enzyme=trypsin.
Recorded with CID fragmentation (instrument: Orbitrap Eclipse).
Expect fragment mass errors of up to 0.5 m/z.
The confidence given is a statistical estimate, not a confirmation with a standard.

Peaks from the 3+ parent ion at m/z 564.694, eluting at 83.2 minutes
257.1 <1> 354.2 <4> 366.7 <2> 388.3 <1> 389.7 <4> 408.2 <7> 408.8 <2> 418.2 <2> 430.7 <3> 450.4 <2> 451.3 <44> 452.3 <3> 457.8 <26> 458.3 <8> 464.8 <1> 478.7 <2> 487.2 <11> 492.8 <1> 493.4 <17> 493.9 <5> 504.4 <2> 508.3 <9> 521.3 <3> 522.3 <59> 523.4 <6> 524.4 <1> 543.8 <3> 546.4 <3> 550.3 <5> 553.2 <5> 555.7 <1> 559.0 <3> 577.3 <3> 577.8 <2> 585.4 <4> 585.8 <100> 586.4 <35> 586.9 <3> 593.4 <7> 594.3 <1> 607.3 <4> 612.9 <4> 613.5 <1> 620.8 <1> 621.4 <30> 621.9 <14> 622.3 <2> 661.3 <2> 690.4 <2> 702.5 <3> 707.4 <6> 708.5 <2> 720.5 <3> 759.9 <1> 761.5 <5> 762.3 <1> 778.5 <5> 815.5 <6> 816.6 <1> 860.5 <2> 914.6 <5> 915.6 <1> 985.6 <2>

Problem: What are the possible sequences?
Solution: [TMTpro]-IIGNLVANAAK[TMTpro]
Match confidence: 99%
Alternatives: none

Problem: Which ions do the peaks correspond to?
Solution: 389.7 -> y5++, 408.2 -> b5++, 451.3 -> y1, 452.3 -> y1 13C, 457.8 -> b6++, 487.2 -> y7-NH3++ or y7-H2O++, 493.4 -> b7++, 522.3 -> y2, 523.4 -> y2 13C, 550.3 -> b8++, 585.8 -> b9++, 593.4 -> y3, 594.3 -> y3 13C, 621.4 -> b10++, 702.5 -> b4, 707.4 -> y4, 708.5 -> y4 13C, 761.5 -> y5-NH3, 762.3 -> y5-NH3 13C, 778.5 -> y5, 815.5 -> b5, 816.6 -> b5 13C, 914.6 -> b6, 915.6 -> b6 13C

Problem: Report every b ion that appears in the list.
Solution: b4, b5, b6, b7, b8, b9 and b10.

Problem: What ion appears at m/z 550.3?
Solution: The ion b8++ gives the peak at m/z 550.3; it corresponds to the first 8 residues (IIGNLVAN), charge 2+.